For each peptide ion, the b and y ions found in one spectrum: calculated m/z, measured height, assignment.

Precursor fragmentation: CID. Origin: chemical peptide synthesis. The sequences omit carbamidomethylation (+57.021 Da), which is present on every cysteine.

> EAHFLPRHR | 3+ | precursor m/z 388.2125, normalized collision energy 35
[
175.119,249 [y1+]
201.087,20 [b2+]
234.643,3 [y3++]
243.111,4 [b4++]
283.169,92 [y4++]
312.178,19 [y2+]
338.146,35 [b3+]
339.712,325 [y5++]
413.246,999 [y6++]
426.230,9 [b7++]
468.279,27 [y3+]
481.775,191 [y7++]
485.214,18 [b4+]
494.759,98 [b8++]
517.294,22 [y8++]
565.332,5 [y4+]
598.298,5 [b5+]
678.416,1 [y5+]
695.351,1 [b6+]
825.484,1 [y6+]
851.452,1 [b7+]
]

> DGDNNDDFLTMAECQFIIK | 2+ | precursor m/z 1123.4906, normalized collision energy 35
[
373.281,38 [y3+]
402.126,8 [b4+]
516.168,24 [b5+]
520.349,67 [y4+]
570.283,6 [y9++]
631.195,67 [b6+]
648.408,41 [y5+]
677.349,4 [y11++]
746.222,60 [b7+]
808.397,267 [y13++]
808.439,267 [y6+]
865.910,7 [y14++]
893.291,96 [b8+]
937.481,527 [y7+]
979.953,28 [y16++]
1006.375,224 [b9+]
1008.518,968 [y8+]
1037.466,28 [y17++]
1107.422,137 [b10+]
1139.559,508 [y9+]
1238.463,147 [b11+]
1240.606,999 [y10+]
1309.500,101 [b12+]
1353.691,426 [y11+]
1438.543,81 [b13+]
1500.759,171 [y12+]
1598.573,35 [b14+]
1615.786,91 [y13+]
1726.632,28 [b15+]
1730.813,66 [y14+]
1844.856,21 [y15+]
1873.700,37 [b16+]
1958.899,2 [y16+]
1986.784,47 [b17+]
]

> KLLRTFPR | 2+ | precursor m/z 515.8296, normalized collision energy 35
[
175.119,334 [y1+]
242.186,70 [b2+]
256.189,49 [b4++]
272.172,146 [y2+]
355.270,84 [b3+]
380.247,999 [b6++]
395.240,140 [y6++]
419.240,545 [y3+]
428.774,109 [b7++]
511.371,54 [b4+]
520.288,56 [y4+]
612.419,73 [b5+]
676.389,67 [y5+]
759.488,174 [b6+]
789.473,117 [y6+]
856.540,129 [b7+]
902.557,90 [y7+]
]

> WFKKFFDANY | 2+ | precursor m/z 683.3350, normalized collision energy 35
[
296.124,172 [y2+]
334.155,232 [b2+]
367.161,103 [y3+]
369.210,9 [b5++]
462.250,81 [b3+]
482.188,85 [y4+]
500.258,95 [b7++]
516.761,155 [y8++]
535.777,123 [b8++]
590.295,253 [y9++]
590.345,253 [b4+]
592.798,999 [b9++]
629.257,111 [y5+]
737.413,207 [b5+]
776.325,84 [y6+]
884.482,290 [b6+]
904.420,402 [y7+]
999.509,373 [b7+]
1032.515,581 [y8+]
1070.546,320 [b8+]
1179.583,94 [y9+]
1184.589,48 [b9+]
]

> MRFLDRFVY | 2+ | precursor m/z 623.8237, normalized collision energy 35
[
182.081,39 [y1+]
281.150,25 [y2+]
288.149,113 [b2+]
332.168,3 [b5++]
350.177,1 [y5++]
410.218,315 [b6++]
428.218,9 [y3+]
435.217,29 [b3+]
480.253,1 [y7++]
483.753,283 [b7++]
533.287,619 [b8++]
548.301,79 [b4+]
558.303,46 [y8++]
584.319,981 [y4+]
663.328,999 [b5+]
699.346,80 [y5+]
812.430,89 [y6+]
819.429,16 [b6+]
959.499,344 [y7+]
966.498,5 [b7+]
1065.566,26 [b8+]
]

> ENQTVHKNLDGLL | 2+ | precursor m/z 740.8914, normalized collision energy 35
[
244.093,15 [b2+]
245.186,7 [y2+]
302.207,16 [y3+]
355.167,25 [b6++]
372.151,31 [b3+]
417.234,13 [y4+]
419.214,5 [b7++]
455.261,99 [y8++]
473.199,40 [b4+]
476.236,19 [b8++]
504.795,11 [y9++]
530.318,26 [y5+]
532.778,56 [b9++]
555.319,89 [y10++]
572.267,141 [b5+]
590.291,651 [b10++]
618.802,124 [b11++]
619.349,124 [y11++]
644.361,111 [y6+]
675.344,999 [b12++]
676.370,225 [y12++]
709.326,271 [b6+]
772.456,226 [y7+]
837.421,84 [b7+]
909.515,466 [y8+]
951.464,42 [b8+]
1008.584,96 [y9+]
1064.548,132 [b9+]
1109.631,92 [y10+]
1179.575,63 [b10+]
1236.597,15 [b11+]
1237.690,11 [y11+]
1349.681,3 [b12+]
]

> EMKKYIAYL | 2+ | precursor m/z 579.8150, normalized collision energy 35
[
259.144,2 [b4++]
261.090,40 [b2+]
295.165,639 [y2+]
366.202,126 [y3+]
389.185,20 [b3+]
397.217,1 [b6++]
449.773,210 [y7++]
479.286,40 [y4+]
514.268,511 [b8++]
515.294,999 [y8++]
517.280,44 [b4+]
642.350,38 [y5+]
680.344,28 [b5+]
770.445,238 [y6+]
793.428,204 [b6+]
864.465,268 [b7+]
898.540,178 [y7+]
1027.528,47 [b8+]
]

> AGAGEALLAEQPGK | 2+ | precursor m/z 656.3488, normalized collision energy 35
[
200.103,1 [b3+]
204.134,32 [y2+]
257.124,6 [b4+]
301.187,849 [y3+]
386.167,96 [b5+]
428.250,86 [y8++]
429.246,315 [y4+]
457.204,120 [b6+]
528.290,6 [y10++]
556.801,62 [y11++]
558.288,610 [y5+]
570.288,382 [b7+]
592.320,30 [y12++]
620.830,14 [y13++]
629.325,999 [y6+]
683.372,478 [b8+]
742.409,699 [y7+]
754.409,480 [b9+]
855.493,398 [y8+]
883.452,440 [b10+]
926.531,322 [y9+]
1011.511,977 [b11+]
1055.573,43 [y10+]
1108.563,31 [b12+]
1112.595,50 [y11+]
1165.585,55 [b13+]
1183.632,3 [y12+]
]

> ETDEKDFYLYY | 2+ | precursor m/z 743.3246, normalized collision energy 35
[
231.098,6 [b2+]
302.135,1 [b5++]
345.145,695 [y2+]
346.124,79 [b3+]
433.182,1 [b7++]
458.229,114 [y3+]
475.167,43 [b4+]
514.714,13 [b8++]
570.766,15 [y8++]
571.256,232 [b9++]
603.262,86 [b5+]
621.292,116 [y4+]
628.280,7 [y9++]
652.788,909 [b10++]
718.289,27 [b6+]
768.360,11 [y5+]
865.357,112 [b7+]
883.387,12 [y6+]
1011.482,114 [y7+]
1028.421,213 [b8+]
1140.525,55 [y8+]
1141.505,999 [b9+]
1255.552,35 [y9+]
1304.568,143 [b10+]
1356.599,1 [y10+]
]